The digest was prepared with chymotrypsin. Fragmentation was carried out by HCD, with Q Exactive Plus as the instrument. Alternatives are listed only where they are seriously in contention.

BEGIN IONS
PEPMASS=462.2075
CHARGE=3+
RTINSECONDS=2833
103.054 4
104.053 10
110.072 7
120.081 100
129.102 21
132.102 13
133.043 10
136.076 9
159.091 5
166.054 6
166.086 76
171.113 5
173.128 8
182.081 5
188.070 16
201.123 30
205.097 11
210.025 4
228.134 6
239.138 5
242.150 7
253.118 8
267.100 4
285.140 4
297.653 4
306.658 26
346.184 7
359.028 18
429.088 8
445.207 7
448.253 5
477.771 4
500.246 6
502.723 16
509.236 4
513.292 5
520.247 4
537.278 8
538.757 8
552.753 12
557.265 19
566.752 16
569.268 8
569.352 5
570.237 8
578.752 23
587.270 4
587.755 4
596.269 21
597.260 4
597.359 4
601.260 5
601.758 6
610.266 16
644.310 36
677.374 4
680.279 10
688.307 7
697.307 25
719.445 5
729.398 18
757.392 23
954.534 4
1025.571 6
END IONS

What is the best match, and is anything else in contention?
1. DIRDGMC(cam)RQSF, probability 99%

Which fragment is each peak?
120.081 [immonium F], 166.086 [y1], 201.123 [a2], 697.307 [y5], 578.752 [y9^2+], 557.265 [b5], 502.723 [b8^2+], 566.752 [b9^2+], 610.266 [b10^2+], 133.043 [immonium C(cam)], 680.279 [y5-NH3], 104.053 [immonium M], 537.278 [y4], 570.237 [y9-NH3^2+], 253.118 [y2], 688.307 [b6], 601.758 [b10-NH3^2+], 500.246 [b4], 601.260 [b10-H2O^2+], 520.247 [y4-NH3]